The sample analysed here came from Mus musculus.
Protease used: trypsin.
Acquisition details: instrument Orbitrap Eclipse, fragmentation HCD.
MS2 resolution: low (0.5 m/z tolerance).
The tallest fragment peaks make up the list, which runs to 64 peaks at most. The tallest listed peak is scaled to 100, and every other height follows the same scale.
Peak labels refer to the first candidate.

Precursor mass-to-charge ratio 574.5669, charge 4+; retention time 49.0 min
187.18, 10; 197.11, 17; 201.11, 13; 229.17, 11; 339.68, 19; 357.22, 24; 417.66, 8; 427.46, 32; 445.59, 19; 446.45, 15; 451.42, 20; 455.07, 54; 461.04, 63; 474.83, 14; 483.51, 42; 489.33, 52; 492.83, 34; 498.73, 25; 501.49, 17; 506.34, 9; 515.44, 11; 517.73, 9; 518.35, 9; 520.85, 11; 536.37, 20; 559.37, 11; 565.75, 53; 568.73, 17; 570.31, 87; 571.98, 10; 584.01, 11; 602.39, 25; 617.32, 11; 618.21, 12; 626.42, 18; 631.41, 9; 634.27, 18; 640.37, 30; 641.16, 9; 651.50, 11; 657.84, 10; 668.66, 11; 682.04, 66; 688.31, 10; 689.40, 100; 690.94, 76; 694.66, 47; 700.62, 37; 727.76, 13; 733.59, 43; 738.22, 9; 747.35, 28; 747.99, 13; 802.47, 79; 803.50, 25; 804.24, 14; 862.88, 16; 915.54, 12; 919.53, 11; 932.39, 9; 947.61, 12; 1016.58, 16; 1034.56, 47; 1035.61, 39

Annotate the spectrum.
357.22 [y3] | 602.39 [y6] | 689.40 [y7] | 802.47 [y8] | 915.54 [y9] | 1016.58 [y10] | 700.62 [y19^3+] | 733.59 [y20^3+] | 197.11 [b2] | 339.68 [b6^2+] | 515.44 [b9^2+] | 571.98 [b10^2+] | 640.37 [b11^2+] | 427.46 [b11^3+] | 690.94 [b12^2+] | 461.04 [b12^3+] | 747.35 [b13^2+] | 804.24 [b14^2+] | 631.41 [b11-H2O^2+] | 682.04 [b12-H2O^2+] | 570.31 [parent-H2O^4+] | 803.50 [y8 isotope]

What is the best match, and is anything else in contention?
1. PVETHNLHTLHTILSTGSPLK 99%

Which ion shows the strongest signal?
What appears at m/z 689.40 is y7, namely the last 7 residues (STGSPLK), charge 1+.

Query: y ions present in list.
y3, y6, y7, y8, y9, y10, y19 and y20.

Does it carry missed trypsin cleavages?
No site was missed.

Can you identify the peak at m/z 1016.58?
What appears at m/z 1016.58 is y10, namely the last 10 residues (TILSTGSPLK), charge 1+.